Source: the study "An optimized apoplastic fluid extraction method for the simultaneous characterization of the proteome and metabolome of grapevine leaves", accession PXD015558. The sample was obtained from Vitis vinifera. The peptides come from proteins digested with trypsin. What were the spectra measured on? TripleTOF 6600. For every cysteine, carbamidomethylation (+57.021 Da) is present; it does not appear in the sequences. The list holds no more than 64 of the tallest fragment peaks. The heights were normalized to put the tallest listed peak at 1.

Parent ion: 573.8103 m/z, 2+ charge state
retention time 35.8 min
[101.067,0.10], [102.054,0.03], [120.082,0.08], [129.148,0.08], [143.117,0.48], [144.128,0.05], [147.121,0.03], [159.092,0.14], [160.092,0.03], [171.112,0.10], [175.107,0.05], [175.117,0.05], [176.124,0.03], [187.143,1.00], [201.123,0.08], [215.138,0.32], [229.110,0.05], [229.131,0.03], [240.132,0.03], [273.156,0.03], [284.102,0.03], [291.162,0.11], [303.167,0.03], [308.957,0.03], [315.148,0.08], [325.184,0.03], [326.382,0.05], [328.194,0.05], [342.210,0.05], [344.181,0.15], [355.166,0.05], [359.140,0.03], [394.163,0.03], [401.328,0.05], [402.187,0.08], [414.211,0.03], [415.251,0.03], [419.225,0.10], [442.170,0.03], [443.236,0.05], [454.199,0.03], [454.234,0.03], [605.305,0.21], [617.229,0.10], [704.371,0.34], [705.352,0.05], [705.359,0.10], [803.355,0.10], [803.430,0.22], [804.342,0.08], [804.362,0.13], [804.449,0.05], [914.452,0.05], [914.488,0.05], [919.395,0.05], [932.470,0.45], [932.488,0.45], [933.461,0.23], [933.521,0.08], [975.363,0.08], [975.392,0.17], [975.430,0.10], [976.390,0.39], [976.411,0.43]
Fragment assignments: y3 291.162, y4 419.225, y5 605.305, y5++ 303.167, y6 704.371, y7 803.430, y8 932.488, b2 215.138, b3 344.181, b4 443.236, y3-H2O 273.156, y4-NH3 402.187, y8-H2O 914.488, a2 187.143, a4 415.251, internal WQ 315.148, internal VWQ 414.211, imm. E 102.054, imm. W 159.092, imm. W M+1 160.092
Interpretation: TLEVVWQGSK
Reliability: 0.99
Modified residues: none
Molecular formula: C52H83N13O16
Precursor error: -1.8 ppm
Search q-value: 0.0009
Precursor neutral mass: 1145.606 Da
Order not fixed by the main ion series: T1-L2, G8-K10